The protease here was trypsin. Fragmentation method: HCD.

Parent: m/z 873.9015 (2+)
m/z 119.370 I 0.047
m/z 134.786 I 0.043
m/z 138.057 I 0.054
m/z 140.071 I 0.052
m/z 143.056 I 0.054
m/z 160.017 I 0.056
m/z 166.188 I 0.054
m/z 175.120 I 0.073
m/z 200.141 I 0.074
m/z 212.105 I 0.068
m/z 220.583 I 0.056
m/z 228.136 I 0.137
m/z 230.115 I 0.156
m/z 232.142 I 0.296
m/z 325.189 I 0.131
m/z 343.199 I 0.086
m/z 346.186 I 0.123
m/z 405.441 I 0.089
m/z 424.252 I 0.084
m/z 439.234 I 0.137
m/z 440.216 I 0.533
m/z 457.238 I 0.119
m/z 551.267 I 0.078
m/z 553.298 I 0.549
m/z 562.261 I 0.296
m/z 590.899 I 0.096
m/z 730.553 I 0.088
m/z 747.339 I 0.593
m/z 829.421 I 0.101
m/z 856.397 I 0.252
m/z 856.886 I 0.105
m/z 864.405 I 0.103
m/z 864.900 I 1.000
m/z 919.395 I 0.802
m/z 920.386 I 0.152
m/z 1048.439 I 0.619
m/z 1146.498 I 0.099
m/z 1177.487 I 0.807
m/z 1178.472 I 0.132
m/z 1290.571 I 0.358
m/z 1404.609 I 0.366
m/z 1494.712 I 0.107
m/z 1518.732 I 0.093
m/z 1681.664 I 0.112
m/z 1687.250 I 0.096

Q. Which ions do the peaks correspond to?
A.
y(1)	175.120
y(2)	232.142
y(3)	346.186
y(5)	562.261
y(7)	747.339
y(9)	919.395
y(10)	1048.439
y(11)	1177.487
y(12)	1290.571
y(13)	1404.609
b(2)	230.115
b(3)	343.199
b(4)	457.238
b(2)-H2O	212.105
b(3)-H2O	325.189
b(4)-H2O	439.234
b(4)-NH3	440.216
b(5)-NH3	553.298
prec-H2O 2+	864.900
int(LN-CO)	200.141
int(LN)	228.136

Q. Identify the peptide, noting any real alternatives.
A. {"QTLNLEEGN[Deamidated]GQSENGR": "99%"}

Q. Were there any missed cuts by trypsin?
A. Missed cleavages: none.

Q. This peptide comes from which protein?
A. UDP-N-acetylglucosamine transferase subunit ALG13 (ALG13, Q9NP73), residues 776 to 791.